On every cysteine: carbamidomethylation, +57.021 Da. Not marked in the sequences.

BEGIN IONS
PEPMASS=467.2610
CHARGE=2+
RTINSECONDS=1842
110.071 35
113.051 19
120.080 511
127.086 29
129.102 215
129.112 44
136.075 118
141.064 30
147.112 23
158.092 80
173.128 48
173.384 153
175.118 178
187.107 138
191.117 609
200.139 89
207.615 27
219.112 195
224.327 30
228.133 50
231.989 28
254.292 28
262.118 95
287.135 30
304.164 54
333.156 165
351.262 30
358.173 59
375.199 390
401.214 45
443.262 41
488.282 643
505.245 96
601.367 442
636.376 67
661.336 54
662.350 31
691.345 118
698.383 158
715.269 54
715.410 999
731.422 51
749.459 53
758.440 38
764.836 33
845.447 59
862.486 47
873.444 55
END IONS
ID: AFNLLAER (99%)
Elemental formula: C42H68N12O12
Theoretical neutral mass: 932.5080 Da
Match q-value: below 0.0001
Protein match: Chromosome partition protein Smc (smc4, A0A0D8FQF5)
Taxon: Ferrimicrobium acidiphilum
Neutral mass: 932.507 Da
Ion assignments:
y1: 175.118
y2: 304.164
y3: 375.199
y4: 488.282
y5: 601.367
y6: 715.410
y7: 862.486
b2: 219.112
b3: 333.156
y1-NH3: 158.092
y2-NH3: 287.135
y3-NH3: 358.173
y6-NH3: 698.383
y7-NH3: 845.447
a2: 191.117
int. NL-CO: 200.139
int. NL: 228.133
int. FN: 262.118
Imm-F: 120.080
Imm-R: 129.112

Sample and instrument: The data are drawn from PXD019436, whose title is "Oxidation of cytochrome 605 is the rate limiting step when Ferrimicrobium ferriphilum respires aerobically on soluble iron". The sample is from Ferrimicrobium acidiphilum DSM 19497. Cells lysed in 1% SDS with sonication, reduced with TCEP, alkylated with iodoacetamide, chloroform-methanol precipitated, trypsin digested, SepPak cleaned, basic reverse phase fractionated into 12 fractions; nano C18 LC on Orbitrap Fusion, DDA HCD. The protease used was trypsin. Spectra were acquired by HCD fragmentation; the instrument was Orbitrap Fusion.